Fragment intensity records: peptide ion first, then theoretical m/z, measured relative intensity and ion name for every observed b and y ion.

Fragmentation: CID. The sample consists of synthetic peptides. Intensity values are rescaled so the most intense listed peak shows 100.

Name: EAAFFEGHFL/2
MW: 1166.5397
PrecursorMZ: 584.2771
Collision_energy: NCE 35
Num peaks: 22
201.0870 3 b_2
272.1241 6 b_3
279.1703 3 y_2
375.1845 2 y_6++
416.2292 4 y_3
419.1925 8 b_4
445.1956 3 b_8++
448.7187 19 y_7++
473.2507 49 y_4
484.2372 12 y_8++
518.7298 8 b_9++
519.7558 3 y_9++
566.2609 24 b_5
602.2933 60 y_5
695.3035 4 b_6
749.3617 100 y_6
752.3250 1 b_7
889.3839 3 b_8
896.4301 18 y_7
967.4672 10 y_8
1036.4523 2 b_9
1038.5044 1 y_9

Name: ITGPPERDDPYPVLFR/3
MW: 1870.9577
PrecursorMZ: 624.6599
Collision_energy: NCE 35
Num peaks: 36
215.1390 5 b_2
272.1605 1 b_3
316.2000 22 y_5++
322.1874 1 y_2
369.2133 1 b_4
376.2085 1 b_7++
397.7316 1 y_6++
433.7220 1 b_8++
435.2714 5 y_3
446.2580 5 y_7++
466.2660 1 b_5
491.2354 8 b_9++
534.3398 17 y_4
539.7618 6 b_10++
561.2849 1 y_9++
595.3086 1 b_6
621.2935 1 b_11++
631.3926 28 y_5
639.3355 1 y_10++
669.8199 2 b_12++
719.3541 1 b_13++
751.4097 1 b_7
752.3832 5 y_12++
775.8961 1 b_14++
794.4559 2 y_6
800.9095 9 y_13++
829.4203 100 y_14++
849.4303 1 b_15++
866.4366 1 b_8
879.9441 18 y_15++
891.5087 12 y_7
981.4636 5 b_9
1006.5356 1 y_8
1078.5164 1 b_10
1121.5626 1 y_9
1241.5797 7 b_11

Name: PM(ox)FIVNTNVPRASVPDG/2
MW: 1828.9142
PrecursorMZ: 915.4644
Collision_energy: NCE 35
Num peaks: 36
288.1190 14 y_3
387.1874 4 y_4
392.1638 7 b_3
449.2431 1 y_9++
474.2195 1 y_5
505.2479 15 b_4
506.2645 3 y_10++
545.2566 1 y_6
604.3163 16 b_5
643.3397 3 b_11++
678.8583 4 b_12++
701.3577 6 y_7
718.3593 10 b_6
722.3743 15 b_13++
771.9085 47 b_14++
793.4203 1 y_15++
798.4105 100 y_8
819.4069 5 b_7
820.4349 5 b_15++
866.9380 7 y_16++
877.9484 35 b_16++
897.4789 38 y_9
933.4499 5 b_8
1011.5218 13 y_10
1032.5183 34 b_9
1112.5695 17 y_11
1129.5710 2 b_10
1226.6124 34 y_12
1285.6721 3 b_11
1325.6808 25 y_13
1356.7092 4 b_12
1438.7649 5 y_14
1443.7413 5 b_13
1542.8097 44 b_14
1585.8333 9 y_15
1639.8624 1 b_15

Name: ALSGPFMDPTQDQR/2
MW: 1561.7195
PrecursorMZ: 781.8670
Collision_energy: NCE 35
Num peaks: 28
272.1605 1 b_3
303.1775 20 y_2
329.1819 2 b_4
418.2045 8 y_3
426.2347 2 b_5
430.1989 1 y_7++
546.2631 7 y_4
569.2533 1 y_9++
573.3031 14 b_6
617.7797 55 y_10++
646.2904 56 y_11++
647.3107 6 y_5
689.8065 100 y_12++
704.3436 25 b_7
744.3635 97 y_6
746.3484 10 y_13++
819.3705 38 b_8
859.3904 82 y_7
916.4233 1 b_9
990.4309 28 y_8
1017.4710 3 b_10
1137.4994 6 y_9
1145.5295 8 b_11
1234.5521 13 y_10
1260.5565 15 b_12
1291.5736 5 y_11
1378.6056 6 y_12
1388.6151 8 b_13

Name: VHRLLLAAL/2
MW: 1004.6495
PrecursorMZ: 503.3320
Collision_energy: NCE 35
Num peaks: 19
203.1390 6 y_2
237.1346 3 b_2
253.6635 1 b_4++
274.1761 2 y_3
310.2056 1 b_5++
366.7476 5 b_6++
387.2602 4 y_4
393.2357 2 b_3
402.2661 22 b_7++
437.7847 100 b_8++
453.7978 6 y_8++
506.3198 1 b_4
613.4283 1 y_6
619.4039 11 b_5
732.4879 11 b_6
769.5294 6 y_7
803.5250 11 b_7
874.5621 5 b_8
906.5883 1 y_8

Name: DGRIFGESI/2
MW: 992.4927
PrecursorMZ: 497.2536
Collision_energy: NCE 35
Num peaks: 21
173.0557 16 b_2
219.1339 83 y_2
221.6241 1 b_4++
295.1583 1 b_5++
323.6690 1 b_6++
329.1568 3 b_3
348.1765 1 y_3
388.1903 20 b_7++
405.1980 6 y_4
411.2294 1 y_7++
431.7063 100 b_8++
439.7402 1 y_8++
442.2408 11 b_4
552.2664 9 y_5
589.3093 21 b_5
646.3307 3 b_6
665.3505 1 y_6
775.3734 74 b_7
821.4516 1 y_7
862.4053 22 b_8
878.4730 1 y_8